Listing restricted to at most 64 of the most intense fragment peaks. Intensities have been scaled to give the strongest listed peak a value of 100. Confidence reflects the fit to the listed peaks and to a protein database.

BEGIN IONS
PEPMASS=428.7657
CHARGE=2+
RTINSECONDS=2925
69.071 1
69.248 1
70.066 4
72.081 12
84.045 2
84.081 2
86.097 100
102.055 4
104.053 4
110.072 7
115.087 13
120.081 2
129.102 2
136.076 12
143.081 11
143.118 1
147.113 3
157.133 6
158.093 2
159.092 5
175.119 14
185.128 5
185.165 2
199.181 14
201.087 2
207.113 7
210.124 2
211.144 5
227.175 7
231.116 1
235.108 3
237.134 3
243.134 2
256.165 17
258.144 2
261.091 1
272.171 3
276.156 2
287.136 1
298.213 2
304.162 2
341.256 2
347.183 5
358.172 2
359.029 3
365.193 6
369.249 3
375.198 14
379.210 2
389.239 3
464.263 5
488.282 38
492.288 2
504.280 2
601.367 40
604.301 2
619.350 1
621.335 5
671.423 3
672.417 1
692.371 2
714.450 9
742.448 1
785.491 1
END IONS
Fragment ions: 84.045 -> E-H2O immonium; 86.097 -> L/I immonium; 102.055 -> E immonium; 115.087 -> a2; 143.081 -> b2; 157.133 -> int(AI-CO); 158.093 -> y1-NH3; 175.119 -> y1; 185.128 -> int(AI); 199.181 -> int(IL-CO); 201.087 -> int(AE); 227.175 -> int(IL); 256.165 -> b3; 287.136 -> y2-NH3; 298.213 -> int(AIL); 304.162 -> y2; 341.256 -> a4; 358.172 -> y3-NH3; 369.249 -> b4; 375.198 -> y3; 488.282 -> y4; 601.367 -> y5; 714.450 -> y6; 785.491 -> y7
Sequence: AAILLAER
Confidence in the match: almost certain, 99%
Mods: none; Theoretical neutral mass: 855.5178 Da; Mass error: -1.1 ppm; Explained intensity: 70%; Cleavages seen: 7 of 7; Neutral mass: 855.517 Da; Residues whose order the peaks leave open: none

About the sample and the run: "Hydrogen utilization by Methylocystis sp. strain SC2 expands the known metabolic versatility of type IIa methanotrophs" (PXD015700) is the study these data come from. The sample under study is from Methylocystis hydrogenophila. Protease for the digest: trypsin. Analysis was carried out on Q Exactive.